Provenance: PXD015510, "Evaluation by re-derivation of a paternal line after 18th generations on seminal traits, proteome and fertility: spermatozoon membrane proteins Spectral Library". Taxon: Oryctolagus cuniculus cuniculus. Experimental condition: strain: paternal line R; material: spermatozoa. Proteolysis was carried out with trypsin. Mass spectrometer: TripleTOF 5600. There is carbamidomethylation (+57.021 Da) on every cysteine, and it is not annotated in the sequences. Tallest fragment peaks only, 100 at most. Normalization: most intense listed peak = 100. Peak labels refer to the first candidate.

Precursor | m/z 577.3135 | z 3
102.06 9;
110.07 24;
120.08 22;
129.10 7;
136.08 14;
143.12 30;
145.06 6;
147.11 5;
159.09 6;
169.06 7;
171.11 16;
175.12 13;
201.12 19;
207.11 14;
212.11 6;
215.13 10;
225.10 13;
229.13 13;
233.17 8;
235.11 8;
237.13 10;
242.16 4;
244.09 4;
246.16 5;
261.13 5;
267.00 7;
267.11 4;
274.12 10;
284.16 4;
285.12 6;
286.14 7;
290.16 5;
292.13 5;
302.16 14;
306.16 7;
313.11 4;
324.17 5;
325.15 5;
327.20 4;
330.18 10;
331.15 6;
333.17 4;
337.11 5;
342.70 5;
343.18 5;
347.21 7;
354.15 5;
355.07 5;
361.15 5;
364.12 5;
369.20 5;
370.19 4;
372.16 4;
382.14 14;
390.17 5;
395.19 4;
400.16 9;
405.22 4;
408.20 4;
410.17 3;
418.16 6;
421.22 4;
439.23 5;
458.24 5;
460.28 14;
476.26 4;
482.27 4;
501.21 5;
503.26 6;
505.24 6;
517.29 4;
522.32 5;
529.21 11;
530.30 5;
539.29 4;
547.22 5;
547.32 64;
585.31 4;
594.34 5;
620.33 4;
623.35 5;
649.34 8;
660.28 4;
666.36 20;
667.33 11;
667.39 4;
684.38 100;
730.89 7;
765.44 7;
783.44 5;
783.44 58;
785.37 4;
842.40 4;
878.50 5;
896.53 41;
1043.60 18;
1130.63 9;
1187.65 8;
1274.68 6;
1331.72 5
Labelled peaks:
175.12,y1 +R
246.16,y2 +A
347.21,y3 +T
460.28,y4 +L
547.32,y5 +S
684.38,y6 +H
342.70,y6^2+
783.44,y7 +V
896.53,y8 +L
1043.60,y9 +F
1130.63,y10 +S
1187.65,y11 +G
1274.68,y12 +S
1331.72,y13 +G
666.36,y13^2+
730.89,y14^2+ +E
171.11,b2 +GL
229.13,y2-NH3
330.18,y3-NH3
530.30,y5-NH3
765.44,y7-H2O
143.12,a2
145.06,int. GS
201.12,int. SL
225.10,int. HS
237.13,int. VH
286.14,int. VEG
306.16,int. VHS-H2O
324.17,int. VHS
439.23,int. HSLT
102.06,imm. E
110.07,imm. H
120.08,imm. F
Possible peptides:
1. GLVEGSGSFLVHSLTAR - 99%
Modifications: none
Formula: C76H124N22O24
Error: +1.6 ppm
Share of listed intensity explained: 60%
Backbone bonds with an ion: 15 of 16
Taxon: Oryctolagus cuniculus
Observed mass: 1728.919 Da
Order not shown by the fragments: G1-L2